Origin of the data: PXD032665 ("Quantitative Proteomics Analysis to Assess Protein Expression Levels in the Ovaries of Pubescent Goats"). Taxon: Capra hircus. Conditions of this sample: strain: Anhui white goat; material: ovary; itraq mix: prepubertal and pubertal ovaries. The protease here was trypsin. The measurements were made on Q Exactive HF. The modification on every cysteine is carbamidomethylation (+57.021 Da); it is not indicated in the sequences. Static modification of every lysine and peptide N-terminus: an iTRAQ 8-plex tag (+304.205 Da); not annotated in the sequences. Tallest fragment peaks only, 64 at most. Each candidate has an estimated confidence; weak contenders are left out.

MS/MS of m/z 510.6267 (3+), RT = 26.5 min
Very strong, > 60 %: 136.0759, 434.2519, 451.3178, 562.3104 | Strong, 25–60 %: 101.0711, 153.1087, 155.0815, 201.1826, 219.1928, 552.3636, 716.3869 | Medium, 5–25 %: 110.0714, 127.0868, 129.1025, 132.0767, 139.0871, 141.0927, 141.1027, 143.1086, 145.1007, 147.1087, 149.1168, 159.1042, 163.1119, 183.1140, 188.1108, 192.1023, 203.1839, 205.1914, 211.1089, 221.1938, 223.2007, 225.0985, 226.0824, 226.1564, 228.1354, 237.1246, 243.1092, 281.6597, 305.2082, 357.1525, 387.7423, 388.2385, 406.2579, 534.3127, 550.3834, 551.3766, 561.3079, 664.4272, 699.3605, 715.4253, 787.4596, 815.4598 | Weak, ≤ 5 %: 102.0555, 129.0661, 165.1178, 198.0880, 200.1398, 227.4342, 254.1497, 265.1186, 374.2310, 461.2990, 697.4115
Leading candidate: EQPGVYTK
Estimated confidence: 99%
Modifications: only the fixed ones
Mass error: -8.4 ppm
Explained intensity: 53%
Precursor neutral mass: 1528.858 Da
Peak assignments:
ion	m/z
y1	451.3178
y2	552.3636
y3	715.4253
b1	434.2519
b2	562.3104
b4	716.3869
b5	815.4598
y3-18	697.4115
b4-17	699.3605
a1	406.2579
a2	534.3127
a5	787.4596
internal-PG-28	127.0868
internal-PG	155.0815
internal-YT-28	237.1246
internal-PGV	254.1497
internal-YT	265.1186
Imm-Q	101.0711
Imm-E	102.0555
Imm-Y	136.0759